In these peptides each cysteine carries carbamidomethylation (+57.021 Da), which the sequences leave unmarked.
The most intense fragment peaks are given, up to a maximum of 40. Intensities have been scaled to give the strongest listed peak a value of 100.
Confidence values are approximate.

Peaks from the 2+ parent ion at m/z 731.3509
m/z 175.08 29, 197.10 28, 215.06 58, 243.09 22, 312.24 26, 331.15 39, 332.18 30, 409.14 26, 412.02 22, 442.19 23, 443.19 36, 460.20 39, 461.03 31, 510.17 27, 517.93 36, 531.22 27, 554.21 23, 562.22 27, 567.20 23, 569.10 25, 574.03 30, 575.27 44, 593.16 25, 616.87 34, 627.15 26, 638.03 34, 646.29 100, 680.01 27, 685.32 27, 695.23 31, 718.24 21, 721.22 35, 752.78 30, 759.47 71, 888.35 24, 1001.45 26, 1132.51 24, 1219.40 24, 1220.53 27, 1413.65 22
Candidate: ELSDEEIAN(+0.98)EIAK
Match probability: 98%
Mods: deamidation on N9; Formula: C61H100N14O27; Bonds covered: 8 of 12; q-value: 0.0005; Taxon: Trichodesmium erythraeum; Residues whose order the peaks leave open: E1-L2, D4-E5, I11-K13
Fragment ions: y6 646.29 | y7 759.47 | a2 215.06 | y5 575.27 | y4 460.20 | y3 331.15 | y4-NH3 443.19 | b5 574.03 | b6-H2O 685.32 | b3-H2O 312.24 | y8 888.35 | y11 1219.40 | y10 1132.51 | y4-H2O 442.19 | y10²⁺ 567.20 | b2 243.09

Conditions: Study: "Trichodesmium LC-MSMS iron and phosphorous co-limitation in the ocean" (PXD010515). The specimen is from Trichodesmium erythraeum IMS101. Recorded for this sample: strain: IMS101. The enzyme used for digestion was trypsin. Which instrument? Orbitrap Fusion. Fragment tolerance: 0.5 m/z.